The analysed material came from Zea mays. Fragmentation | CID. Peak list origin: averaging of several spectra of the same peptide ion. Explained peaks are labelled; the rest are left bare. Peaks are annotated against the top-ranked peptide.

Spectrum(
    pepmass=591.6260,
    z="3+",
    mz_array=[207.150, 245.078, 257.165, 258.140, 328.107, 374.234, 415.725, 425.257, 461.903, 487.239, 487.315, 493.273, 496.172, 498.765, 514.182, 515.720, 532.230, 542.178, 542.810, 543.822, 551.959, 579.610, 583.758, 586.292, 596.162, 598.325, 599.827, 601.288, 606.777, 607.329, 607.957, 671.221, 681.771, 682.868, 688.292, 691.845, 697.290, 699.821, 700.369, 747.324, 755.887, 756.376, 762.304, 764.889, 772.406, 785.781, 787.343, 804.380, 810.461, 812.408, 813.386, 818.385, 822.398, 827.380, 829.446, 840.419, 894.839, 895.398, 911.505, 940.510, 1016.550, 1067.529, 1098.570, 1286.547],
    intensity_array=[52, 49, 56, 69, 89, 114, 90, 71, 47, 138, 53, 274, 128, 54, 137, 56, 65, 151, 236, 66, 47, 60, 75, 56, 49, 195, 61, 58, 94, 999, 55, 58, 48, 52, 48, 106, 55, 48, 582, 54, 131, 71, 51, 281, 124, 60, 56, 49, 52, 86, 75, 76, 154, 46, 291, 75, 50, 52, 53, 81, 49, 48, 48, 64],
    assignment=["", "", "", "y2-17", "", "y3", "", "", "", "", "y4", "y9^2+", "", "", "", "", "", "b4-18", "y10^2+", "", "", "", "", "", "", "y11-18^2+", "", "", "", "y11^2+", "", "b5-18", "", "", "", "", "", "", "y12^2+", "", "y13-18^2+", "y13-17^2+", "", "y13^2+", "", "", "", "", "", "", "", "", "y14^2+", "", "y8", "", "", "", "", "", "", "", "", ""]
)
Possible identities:
1. EDEWEVRPGGMLVQK (99%)
Theoretical neutral mass: 1771.8563 Da; Matched intensity: 53%